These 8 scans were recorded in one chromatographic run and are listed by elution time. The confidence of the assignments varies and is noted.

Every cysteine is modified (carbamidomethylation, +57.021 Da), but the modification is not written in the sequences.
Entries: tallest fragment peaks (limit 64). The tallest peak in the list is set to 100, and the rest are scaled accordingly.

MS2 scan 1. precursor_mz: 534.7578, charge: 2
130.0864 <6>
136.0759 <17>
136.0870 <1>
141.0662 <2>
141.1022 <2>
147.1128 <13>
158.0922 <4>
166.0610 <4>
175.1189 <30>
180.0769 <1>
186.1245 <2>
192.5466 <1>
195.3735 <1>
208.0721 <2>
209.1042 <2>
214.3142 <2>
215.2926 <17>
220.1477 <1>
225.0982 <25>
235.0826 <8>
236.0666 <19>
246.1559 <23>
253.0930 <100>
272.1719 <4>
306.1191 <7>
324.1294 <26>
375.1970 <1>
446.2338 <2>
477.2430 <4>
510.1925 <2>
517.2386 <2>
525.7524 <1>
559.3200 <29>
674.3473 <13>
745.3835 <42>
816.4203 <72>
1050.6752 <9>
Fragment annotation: no assignments
Best hit: no peptide assigned

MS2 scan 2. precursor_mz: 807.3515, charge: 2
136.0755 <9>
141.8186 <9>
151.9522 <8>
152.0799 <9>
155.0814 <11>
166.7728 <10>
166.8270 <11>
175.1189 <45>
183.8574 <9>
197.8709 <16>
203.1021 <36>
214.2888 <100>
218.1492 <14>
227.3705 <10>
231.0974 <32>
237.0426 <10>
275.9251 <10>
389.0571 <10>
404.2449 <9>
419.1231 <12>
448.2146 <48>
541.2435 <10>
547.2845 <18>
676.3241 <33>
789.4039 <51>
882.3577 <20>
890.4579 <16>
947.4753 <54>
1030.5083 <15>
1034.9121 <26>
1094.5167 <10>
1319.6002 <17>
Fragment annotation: 175.1189 y(1); 203.1021 a(2); 231.0974 b(2); 448.2146 y(4); 547.2845 y(5); 789.4039 y(7); 890.4579 y(8); 947.4753 y(9); 1094.5167 y(10); 1319.6002 y(13)-CH4SO
Best hit: TESDSM[+15.9949]GTVE[+14.0157]VASDR [40%]

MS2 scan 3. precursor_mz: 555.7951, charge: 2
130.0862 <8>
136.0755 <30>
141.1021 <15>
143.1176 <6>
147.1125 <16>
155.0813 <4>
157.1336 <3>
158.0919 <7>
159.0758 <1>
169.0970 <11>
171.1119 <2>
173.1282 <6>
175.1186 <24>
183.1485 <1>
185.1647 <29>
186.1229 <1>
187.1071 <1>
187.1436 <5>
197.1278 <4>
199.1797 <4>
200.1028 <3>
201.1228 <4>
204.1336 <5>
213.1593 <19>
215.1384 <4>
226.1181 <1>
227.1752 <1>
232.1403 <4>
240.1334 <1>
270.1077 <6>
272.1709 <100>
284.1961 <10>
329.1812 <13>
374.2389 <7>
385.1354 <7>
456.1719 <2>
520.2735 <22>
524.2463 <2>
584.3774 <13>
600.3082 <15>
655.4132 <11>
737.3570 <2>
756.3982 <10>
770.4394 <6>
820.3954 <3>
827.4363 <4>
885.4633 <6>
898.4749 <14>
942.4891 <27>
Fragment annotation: 130.0862 y(1)-NH3; 141.1021 a(2); 147.1125 y(1); 169.0970 b(2); 226.1181 b(3); 270.1077 internal-PGN[+0.9840]; 374.2389 y(4); 385.1354 internal-PGN[+0.9840]D; 456.1719 b(5); 520.2735 y(11)²⁺; 584.3774 y(6); 655.4132 y(7); 770.4394 y(8); 885.4633 y(9); 942.4891 y(10)
Best hit: APGN[+0.9840]DAPIGGLK [98%]
Bonds covered: 8 of 11

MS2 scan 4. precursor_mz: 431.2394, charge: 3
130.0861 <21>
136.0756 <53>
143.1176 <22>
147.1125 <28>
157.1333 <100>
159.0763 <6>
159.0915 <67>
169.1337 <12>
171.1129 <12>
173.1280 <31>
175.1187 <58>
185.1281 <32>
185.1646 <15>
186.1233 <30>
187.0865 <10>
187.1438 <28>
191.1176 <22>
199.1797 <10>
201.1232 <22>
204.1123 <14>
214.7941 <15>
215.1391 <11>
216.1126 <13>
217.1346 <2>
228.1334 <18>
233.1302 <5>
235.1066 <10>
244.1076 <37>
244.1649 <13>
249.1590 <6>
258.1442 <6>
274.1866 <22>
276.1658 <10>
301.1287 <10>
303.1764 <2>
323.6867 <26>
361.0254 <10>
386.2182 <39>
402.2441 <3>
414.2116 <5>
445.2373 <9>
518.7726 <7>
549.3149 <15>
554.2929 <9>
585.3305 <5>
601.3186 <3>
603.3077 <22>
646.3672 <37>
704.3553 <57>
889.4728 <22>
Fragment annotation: no assignments
Best hit: not identified

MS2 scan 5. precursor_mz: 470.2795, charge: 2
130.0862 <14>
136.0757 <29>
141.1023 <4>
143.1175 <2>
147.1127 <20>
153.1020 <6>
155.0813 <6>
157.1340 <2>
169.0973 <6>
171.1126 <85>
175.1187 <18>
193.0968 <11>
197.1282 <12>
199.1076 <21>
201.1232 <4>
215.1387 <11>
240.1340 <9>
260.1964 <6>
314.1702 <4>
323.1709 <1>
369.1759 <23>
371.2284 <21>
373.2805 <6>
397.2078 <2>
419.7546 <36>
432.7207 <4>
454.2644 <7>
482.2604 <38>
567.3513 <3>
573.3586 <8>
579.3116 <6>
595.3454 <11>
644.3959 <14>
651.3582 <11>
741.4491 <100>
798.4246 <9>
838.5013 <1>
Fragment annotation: 130.0862 y(1)-NH3; 141.1023 internal-PA-CO; 147.1127 y(1); 169.0973 internal-PA; 171.1126 a(2); 199.1076 b(2); 240.1340 internal-PAA; 260.1964 y(2); 314.1702 internal-AQ[+0.9840]L; 369.1759 internal-PAAQ[+0.9840]; 371.2284 y(7)²⁺; 373.2805 y(3); 419.7546 y(8)²⁺; 482.2604 internal-PAAQ[+0.9840]L; 573.3586 y(5); 579.3116 internal-PPAAQ[+0.9840]L; 595.3454 internal-PAAQ[+0.9840]LI; 644.3959 y(6); 741.4491 y(7); 838.5013 y(8)
Best hit: TPPAAQ[+0.9840]LIK [98%]
Bonds covered: 7 of 8

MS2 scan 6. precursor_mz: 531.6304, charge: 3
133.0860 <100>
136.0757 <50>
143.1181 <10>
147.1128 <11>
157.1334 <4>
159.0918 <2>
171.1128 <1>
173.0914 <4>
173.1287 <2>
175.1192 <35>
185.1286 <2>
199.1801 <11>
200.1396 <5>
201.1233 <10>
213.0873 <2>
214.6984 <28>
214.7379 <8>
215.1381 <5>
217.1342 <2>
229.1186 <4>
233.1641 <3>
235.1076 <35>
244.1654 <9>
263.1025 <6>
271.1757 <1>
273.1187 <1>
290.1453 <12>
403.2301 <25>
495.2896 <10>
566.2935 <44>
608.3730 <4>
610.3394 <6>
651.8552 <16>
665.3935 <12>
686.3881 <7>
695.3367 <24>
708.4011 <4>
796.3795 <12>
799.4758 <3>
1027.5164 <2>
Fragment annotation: 136.0757 imm(Y); 143.1181 internal-LG-CO; 171.1128 internal-LG; 173.0914 a(2); 175.1192 y(1); 200.1396 internal-AK; 201.1233 internal-LD-CO; 215.1381 internal-LT; 229.1186 internal-LD; 271.1757 internal-AAK; 273.1187 y(2)-NH3; 290.1453 y(2); 403.2301 y(3); 495.2896 b(5)-H2O; 566.2935 y(4); 608.3730 b(6)-H2O; 665.3935 b(7)-H2O; 695.3367 y(5); 796.3795 y(6)
Best hit: EAAKILGLTEYLDR with an M+1 precursor [90%]
Bonds covered: 6 of 13

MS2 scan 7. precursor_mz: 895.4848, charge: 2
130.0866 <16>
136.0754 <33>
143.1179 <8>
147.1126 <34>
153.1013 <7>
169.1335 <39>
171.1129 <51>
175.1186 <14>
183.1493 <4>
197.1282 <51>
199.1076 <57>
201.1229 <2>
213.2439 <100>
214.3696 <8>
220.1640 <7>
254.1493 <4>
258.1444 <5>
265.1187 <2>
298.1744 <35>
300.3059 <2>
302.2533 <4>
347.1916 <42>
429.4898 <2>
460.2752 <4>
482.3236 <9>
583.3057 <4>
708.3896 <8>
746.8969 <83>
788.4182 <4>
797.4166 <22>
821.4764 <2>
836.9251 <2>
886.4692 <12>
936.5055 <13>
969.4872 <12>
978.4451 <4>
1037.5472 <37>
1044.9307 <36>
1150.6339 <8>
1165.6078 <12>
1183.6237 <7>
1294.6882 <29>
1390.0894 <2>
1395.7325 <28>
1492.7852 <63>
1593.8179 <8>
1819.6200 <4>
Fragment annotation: no assignments
Best hit: no confident match

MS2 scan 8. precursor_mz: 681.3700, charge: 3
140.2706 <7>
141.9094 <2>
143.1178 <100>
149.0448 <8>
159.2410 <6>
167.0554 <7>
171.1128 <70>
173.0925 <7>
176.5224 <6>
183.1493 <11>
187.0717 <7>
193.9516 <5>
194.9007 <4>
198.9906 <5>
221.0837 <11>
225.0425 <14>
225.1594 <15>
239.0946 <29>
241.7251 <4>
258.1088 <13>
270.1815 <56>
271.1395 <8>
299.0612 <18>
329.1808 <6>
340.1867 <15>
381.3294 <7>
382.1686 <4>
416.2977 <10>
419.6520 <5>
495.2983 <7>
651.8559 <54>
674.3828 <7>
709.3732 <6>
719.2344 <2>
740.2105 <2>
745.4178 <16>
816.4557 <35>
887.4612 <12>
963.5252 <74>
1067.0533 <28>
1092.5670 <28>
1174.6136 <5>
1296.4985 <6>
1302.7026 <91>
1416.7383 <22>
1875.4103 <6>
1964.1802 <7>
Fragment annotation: 143.1178 a(2); 171.1128 b(2); 187.0717 internal-EG; 258.1088 internal-AEG; 270.1815 b(3); 271.1395 internal-GVN; 329.1808 y(5)-NH3²⁺; 340.1867 internal-PLE; 416.2977 y(3); 651.8559 y(11)²⁺; 674.3828 y(5); 745.4178 y(6); 816.4557 y(7); 963.5252 y(8); 1092.5670 y(9); 1302.7026 y(11); 1416.7383 y(12)
Best hit: GLVAEGVNPLEFAAEQ[+0.9840]LRK [95%]
Bonds covered: 10 of 18

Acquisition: Peptides were produced with trypsin as the protease. Instrument of acquisition: Q Exactive.